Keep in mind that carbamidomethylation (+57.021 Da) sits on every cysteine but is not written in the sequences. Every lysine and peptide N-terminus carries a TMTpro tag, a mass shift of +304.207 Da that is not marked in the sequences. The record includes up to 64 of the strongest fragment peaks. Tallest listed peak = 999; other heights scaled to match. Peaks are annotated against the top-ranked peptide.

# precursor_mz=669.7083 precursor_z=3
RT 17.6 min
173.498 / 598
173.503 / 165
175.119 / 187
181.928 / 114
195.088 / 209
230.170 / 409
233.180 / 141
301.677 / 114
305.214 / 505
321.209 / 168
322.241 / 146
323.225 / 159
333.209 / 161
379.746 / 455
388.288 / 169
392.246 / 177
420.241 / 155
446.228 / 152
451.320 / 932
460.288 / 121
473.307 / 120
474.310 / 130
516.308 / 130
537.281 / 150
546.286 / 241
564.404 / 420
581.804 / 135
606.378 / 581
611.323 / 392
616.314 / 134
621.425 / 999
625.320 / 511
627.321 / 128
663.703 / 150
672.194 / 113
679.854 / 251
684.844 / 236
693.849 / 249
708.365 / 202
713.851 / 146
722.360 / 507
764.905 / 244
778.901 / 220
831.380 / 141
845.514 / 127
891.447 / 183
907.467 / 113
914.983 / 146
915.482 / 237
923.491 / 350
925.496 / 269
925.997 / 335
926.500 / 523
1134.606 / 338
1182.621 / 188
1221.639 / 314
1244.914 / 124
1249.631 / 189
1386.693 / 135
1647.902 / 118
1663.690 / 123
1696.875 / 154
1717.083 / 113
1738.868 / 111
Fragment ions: y1 +K 451.320, y2 +L 564.404, y3 +G 621.425, y4++ +H 379.746, y5 +S 845.514, b1 +D 420.241, b5 891.447, b5++ 446.228, b7++ +VT 546.286, b8++ +A 581.804, b9 +S 1249.631, b9++ 625.320, b10 +H 1386.693, b10++ 693.849, b11++ +G 722.360, b12++ +L 778.901, b7-H2O++ 537.281, b9-H2O++ 616.314, b10-H2O++ 684.844, b11-NH3++ 713.851, a1 392.246, a9 1221.639, prec-H2O+++ 663.703, int(HG) 195.088, whole tag 305.214
Sequence: DREGEVTASHGLK
Conf.: 0.99
PTMs: only the fixed ones | Molecular formula: C73[13C]14H145N21[15N]4O28 | Monoisotopic mass: 2006.1042 Da | Precursor mass error: -0.6 ppm | Explained intensity: 48% | Backbone bonds with an ion: 8 of 12 | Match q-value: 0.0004 | Protein match: FRY microtubule binding protein (Fry, A0A096MKB4) | Residues: 1434-1446

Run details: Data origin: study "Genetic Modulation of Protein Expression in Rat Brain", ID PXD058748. The biological material was derived from Rattus norvegicus. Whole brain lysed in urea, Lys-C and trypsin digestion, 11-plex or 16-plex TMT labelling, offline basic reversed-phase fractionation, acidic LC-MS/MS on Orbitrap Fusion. Digestion of the proteins employed trypsin. The peptide ions were fragmented by HCD; the mass spectrometer was Orbitrap Fusion.